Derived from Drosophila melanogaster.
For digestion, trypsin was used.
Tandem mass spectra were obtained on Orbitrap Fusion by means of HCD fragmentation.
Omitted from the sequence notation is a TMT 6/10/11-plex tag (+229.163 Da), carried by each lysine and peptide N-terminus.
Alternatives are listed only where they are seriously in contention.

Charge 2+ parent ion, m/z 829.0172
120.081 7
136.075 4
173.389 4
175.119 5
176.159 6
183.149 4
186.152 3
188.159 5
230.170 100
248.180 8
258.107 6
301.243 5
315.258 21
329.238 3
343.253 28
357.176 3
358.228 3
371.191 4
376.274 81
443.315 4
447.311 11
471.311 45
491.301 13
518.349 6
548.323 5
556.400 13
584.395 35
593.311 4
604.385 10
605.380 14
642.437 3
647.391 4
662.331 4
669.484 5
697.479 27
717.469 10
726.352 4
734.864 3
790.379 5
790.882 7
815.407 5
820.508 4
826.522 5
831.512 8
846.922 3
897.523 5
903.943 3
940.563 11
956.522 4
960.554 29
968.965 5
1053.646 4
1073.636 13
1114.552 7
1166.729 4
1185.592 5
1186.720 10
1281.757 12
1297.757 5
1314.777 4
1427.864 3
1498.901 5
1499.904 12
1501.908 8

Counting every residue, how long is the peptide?
10 residues in total.

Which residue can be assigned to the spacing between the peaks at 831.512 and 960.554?
They sit 129.042 apart, and that matches glutamate (E) (residue mass 129.043).

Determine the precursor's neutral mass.
That works out to 1656.020 Da: (m/z − 1.00728) × 2.

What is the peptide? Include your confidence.
IQLIENLLDK
Posterior probability: 99%
Other candidates: -

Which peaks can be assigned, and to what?
- 376.274: y1
- 491.301: y2
- 604.385: y3
- 717.469: y4
- 831.512: y5
- 960.554: y6
- 1073.636: y7
- 1186.720: y8
- 1314.777: y9
- 343.253: b1
- 471.311: b2
- 584.395: b3
- 697.479: b4
- 826.522: b5
- 940.563: b6
- 1053.646: b7
- 1166.729: b8
- 1281.757: b9
- 1297.757: y9-NH3
- 315.258: a1
- 443.315: a2
- 556.400: a3
- 669.484: a4
- 820.508: precursor-NH3^2
- 357.176: internal IEN
- 230.170: intact tag

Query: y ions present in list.
y1, y2, y3, y4, y5, y6, y7, y8 and y9.

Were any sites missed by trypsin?
No missed cleavages.

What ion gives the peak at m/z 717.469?
m/z 717.469 is y4: the last 4 residues (LLDK), charge 1+.